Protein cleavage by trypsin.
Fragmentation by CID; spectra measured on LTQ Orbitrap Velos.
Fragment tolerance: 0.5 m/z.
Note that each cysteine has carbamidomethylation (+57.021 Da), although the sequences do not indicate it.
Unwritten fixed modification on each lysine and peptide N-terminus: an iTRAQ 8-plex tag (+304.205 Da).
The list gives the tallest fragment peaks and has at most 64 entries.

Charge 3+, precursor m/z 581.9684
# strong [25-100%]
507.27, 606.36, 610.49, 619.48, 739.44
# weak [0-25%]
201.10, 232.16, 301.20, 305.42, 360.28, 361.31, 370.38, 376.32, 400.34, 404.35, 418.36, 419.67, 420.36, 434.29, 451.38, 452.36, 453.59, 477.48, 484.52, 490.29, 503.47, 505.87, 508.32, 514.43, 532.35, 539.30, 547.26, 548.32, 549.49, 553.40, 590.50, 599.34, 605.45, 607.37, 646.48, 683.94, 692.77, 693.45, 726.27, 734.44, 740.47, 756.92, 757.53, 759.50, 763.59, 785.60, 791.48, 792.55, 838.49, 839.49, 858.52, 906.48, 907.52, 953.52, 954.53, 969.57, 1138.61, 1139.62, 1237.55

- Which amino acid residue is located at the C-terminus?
  Residue: arginine (R).

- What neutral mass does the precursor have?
  M = (m/z − 1.00728) × 3 = 1742.883 Da.

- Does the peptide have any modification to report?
  No, nothing to report.

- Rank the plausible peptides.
  1. AYAEVDGQVFQGR | almost certain

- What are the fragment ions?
    619.48 b9²⁺
  507.27 y4
  739.44 b4
  606.36 y5
  610.49 b9-H2O²⁺ or b3
  508.32 y4 M+1
  360.28 y3
  692.77 b10²⁺
  539.30 b2
  838.49 b5
  232.16 y2
  1138.61 b8
  906.48 y8
  376.32 b1
  505.87 b7²⁺
  756.92 b11²⁺
  791.48 y7
  953.52 b6
  740.47 b4 M+1
  607.37 y5 M+1
  503.47 y9²⁺
  785.60 b12²⁺
  477.48 b6²⁺
  683.94 b10-H2O²⁺
  734.44 y6
  839.49 b5 M+1
  490.29 y4-NH3
  907.52 y8 M+1
  1139.62 b8 M+1
  1237.55 b9
  792.55 y7 M+1
  954.53 b6 M+1
  361.31 y3 M+1

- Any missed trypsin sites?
  Missed cleavages: none.

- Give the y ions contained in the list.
  y2, y3, y4, y5, y6, y7, y8 and y9.